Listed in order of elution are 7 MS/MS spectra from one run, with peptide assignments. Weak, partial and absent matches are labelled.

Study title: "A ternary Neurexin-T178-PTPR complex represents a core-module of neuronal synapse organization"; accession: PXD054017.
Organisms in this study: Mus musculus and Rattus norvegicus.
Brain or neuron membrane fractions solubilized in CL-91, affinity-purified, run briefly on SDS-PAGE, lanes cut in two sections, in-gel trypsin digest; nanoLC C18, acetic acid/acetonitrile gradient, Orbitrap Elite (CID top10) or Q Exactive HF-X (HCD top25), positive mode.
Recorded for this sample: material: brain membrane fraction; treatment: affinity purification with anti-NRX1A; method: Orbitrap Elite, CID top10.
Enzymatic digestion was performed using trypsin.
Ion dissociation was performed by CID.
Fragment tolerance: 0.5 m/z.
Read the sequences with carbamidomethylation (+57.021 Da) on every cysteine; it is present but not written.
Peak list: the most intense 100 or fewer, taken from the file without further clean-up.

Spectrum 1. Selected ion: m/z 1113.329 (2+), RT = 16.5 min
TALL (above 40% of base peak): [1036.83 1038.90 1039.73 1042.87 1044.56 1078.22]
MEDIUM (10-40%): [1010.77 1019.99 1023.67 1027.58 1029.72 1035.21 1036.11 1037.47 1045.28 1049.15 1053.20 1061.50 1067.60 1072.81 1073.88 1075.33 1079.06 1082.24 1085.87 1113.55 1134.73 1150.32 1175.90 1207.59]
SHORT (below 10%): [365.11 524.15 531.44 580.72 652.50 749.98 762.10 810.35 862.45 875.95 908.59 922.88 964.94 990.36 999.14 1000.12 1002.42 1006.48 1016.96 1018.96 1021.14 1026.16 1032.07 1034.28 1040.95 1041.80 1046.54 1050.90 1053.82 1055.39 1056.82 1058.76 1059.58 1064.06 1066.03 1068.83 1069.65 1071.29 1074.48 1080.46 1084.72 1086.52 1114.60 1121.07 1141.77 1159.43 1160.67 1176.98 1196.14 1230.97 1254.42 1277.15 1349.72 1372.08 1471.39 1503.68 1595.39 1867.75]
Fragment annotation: none
Possible sequences: unknown
Measured neutral mass: 2224.643 Da

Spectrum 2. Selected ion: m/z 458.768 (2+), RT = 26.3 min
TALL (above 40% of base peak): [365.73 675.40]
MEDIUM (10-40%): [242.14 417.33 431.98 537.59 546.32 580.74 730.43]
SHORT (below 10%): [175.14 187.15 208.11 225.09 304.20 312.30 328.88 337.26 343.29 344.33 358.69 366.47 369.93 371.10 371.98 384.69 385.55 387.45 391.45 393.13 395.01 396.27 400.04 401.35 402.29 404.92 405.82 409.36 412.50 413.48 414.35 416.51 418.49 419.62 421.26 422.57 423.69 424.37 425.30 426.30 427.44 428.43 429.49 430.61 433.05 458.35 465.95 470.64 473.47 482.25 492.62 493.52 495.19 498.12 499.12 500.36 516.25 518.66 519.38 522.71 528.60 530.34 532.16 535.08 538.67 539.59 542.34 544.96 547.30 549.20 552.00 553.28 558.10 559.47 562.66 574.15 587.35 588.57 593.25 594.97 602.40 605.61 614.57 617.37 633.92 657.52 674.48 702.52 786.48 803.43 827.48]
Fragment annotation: none
Possible sequences: no peptide assigned
Measured neutral mass: 915.521 Da

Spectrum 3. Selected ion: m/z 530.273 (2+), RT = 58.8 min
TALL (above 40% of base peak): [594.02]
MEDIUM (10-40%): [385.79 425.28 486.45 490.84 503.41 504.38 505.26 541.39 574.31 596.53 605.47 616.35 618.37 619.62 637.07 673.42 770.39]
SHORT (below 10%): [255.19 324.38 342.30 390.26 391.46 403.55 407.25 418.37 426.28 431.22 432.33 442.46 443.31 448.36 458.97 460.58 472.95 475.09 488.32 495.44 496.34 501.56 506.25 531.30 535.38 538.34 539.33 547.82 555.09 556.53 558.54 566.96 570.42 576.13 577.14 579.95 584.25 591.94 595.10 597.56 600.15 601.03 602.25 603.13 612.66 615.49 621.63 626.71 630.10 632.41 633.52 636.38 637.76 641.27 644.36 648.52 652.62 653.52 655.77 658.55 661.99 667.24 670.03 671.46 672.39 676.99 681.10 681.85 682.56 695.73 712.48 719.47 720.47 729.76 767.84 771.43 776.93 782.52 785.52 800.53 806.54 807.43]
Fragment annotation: none
Possible sequences: unassigned
Measured neutral mass: 1058.531 Da

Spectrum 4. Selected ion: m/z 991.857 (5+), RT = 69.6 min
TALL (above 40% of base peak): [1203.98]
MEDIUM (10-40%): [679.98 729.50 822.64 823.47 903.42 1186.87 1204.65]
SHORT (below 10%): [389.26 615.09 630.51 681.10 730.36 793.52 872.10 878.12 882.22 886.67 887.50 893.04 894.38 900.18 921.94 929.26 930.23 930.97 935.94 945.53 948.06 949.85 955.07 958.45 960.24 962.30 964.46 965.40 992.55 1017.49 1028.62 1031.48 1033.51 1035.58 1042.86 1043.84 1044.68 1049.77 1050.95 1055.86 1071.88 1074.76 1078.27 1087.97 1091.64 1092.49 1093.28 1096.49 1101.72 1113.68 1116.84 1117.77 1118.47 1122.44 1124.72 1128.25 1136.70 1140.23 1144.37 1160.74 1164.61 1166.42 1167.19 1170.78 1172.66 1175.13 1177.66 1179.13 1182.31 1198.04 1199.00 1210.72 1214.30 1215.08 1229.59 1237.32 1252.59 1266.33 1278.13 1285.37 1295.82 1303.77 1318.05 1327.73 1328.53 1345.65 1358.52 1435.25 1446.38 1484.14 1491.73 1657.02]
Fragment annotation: none
Possible sequences: unassigned
Measured neutral mass: 4954.249 Da

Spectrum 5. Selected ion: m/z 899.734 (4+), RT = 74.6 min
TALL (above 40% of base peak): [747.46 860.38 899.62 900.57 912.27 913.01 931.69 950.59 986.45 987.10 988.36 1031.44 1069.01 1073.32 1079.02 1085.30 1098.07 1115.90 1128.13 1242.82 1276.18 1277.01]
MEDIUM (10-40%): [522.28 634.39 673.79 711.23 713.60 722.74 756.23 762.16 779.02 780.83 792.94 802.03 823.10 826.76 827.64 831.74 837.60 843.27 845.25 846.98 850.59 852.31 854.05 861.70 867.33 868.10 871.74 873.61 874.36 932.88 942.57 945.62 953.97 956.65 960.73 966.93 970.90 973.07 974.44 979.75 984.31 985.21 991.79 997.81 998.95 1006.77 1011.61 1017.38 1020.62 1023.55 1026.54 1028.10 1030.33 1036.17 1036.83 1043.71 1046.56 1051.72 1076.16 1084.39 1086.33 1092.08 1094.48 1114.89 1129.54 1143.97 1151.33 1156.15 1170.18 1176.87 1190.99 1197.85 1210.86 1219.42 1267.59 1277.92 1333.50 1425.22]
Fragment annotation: none
Possible sequences: none found
Measured neutral mass: 3594.907 Da

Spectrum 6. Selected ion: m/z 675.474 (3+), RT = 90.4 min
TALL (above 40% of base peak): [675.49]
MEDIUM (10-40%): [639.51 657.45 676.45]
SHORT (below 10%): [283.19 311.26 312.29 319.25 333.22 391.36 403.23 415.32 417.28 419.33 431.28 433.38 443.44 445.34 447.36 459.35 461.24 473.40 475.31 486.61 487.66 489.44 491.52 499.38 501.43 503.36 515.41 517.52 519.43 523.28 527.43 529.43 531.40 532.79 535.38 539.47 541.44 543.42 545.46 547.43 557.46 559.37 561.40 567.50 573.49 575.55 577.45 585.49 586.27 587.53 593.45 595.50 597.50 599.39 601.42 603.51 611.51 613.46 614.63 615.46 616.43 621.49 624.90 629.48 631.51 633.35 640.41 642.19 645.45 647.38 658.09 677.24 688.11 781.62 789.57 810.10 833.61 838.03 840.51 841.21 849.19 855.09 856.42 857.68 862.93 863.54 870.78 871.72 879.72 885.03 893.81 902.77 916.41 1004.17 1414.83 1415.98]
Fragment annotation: none
Possible sequences: no reliable match
Measured neutral mass: 2023.400 Da

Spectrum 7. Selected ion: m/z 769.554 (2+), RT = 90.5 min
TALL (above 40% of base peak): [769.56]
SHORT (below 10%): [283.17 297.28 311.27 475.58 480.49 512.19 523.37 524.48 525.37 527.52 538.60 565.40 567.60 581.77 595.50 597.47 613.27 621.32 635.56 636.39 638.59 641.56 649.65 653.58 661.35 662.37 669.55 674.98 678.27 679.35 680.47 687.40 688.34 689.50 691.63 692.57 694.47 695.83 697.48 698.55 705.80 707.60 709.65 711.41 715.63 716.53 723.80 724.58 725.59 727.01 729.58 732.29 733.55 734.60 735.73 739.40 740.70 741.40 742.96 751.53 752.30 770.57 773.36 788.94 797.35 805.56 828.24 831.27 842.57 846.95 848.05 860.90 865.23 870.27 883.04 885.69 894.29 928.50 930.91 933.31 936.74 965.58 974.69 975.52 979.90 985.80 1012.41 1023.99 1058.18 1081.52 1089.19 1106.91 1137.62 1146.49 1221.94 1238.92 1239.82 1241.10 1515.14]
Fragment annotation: none
Possible sequences: unidentified
Measured neutral mass: 1537.093 Da